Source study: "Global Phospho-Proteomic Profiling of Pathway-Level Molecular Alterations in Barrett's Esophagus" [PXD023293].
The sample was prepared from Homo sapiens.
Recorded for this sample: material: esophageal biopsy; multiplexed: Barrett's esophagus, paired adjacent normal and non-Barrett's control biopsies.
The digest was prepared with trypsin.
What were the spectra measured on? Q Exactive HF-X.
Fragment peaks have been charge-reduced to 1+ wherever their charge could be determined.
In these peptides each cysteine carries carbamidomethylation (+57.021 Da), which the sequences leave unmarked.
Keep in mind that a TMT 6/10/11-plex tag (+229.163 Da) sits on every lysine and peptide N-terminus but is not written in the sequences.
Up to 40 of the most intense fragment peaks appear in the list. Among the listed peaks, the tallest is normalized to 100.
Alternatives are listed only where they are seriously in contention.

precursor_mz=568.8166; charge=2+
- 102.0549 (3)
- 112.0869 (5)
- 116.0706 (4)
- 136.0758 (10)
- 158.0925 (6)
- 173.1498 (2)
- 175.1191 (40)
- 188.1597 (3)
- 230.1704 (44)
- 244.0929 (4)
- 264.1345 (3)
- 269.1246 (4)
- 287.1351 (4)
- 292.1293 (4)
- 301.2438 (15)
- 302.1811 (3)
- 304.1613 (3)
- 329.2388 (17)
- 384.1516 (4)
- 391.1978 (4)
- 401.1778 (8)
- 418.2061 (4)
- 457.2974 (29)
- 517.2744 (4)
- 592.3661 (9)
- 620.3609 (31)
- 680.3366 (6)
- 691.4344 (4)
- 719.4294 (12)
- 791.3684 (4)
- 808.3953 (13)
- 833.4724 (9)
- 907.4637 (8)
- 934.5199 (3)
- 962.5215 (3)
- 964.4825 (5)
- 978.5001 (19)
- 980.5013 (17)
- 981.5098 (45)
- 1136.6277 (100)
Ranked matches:
  VQYVNER (0.99)
Modifications: only the fixed ones; Elemental formula: C47[13C]4H82N13[15N]O15; Calculated monoisotopic mass: 1135.6189 Da; Matched intensity: 78%; Backbone bonds with an ion: 6 of 6; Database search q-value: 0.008; Protein's organism: Homo sapiens
Peak annotations:
- 102.0549 (3) [immonium E]
- 112.0869 (5) [immonium R-NH3]
- 116.0706 (4) [none]
- 136.0758 (10) [immonium Y]
- 158.0925 (6) [y1-NH3+]
- 173.1498 (2) [none]
- 175.1191 (40) [y1+]
- 188.1597 (3) [none]
- 230.1704 (44) [cleaved tag]
- 244.0929 (4) [NE internal]
- 264.1345 (3) [QY-CO internal]
- 269.1246 (4) [none]
- 287.1351 (4) [y2-NH3+]
- 292.1293 (4) [QY internal]
- 301.2438 (15) [a1+]
- 302.1811 (3) [none]
- 304.1613 (3) [y2+]
- 329.2388 (17) [b1+]
- 384.1516 (4) [none]
- 391.1978 (4) [QYV internal]
- 401.1778 (8) [y3-NH3+]
- 418.2061 (4) [y3+]
- 457.2974 (29) [b2+]
- 517.2744 (4) [y4+]
- 592.3661 (9) [a3+]
- 620.3609 (31) [b3+]
- 680.3366 (6) [y5+]
- 691.4344 (4) [a4+]
- 719.4294 (12) [b4+]
- 791.3684 (4) [y6-NH3+]
- 808.3953 (13) [y6+]
- 833.4724 (9) [b5+]
- 907.4637 (8) [none]
- 934.5199 (3) [a6+]
- 962.5215 (3) [b6+]
- 964.4825 (5) [none]
- 978.5001 (19) [none]
- 980.5013 (17) [none]
- 981.5098 (45) [none]
- 1136.6277 (100) [precursor+]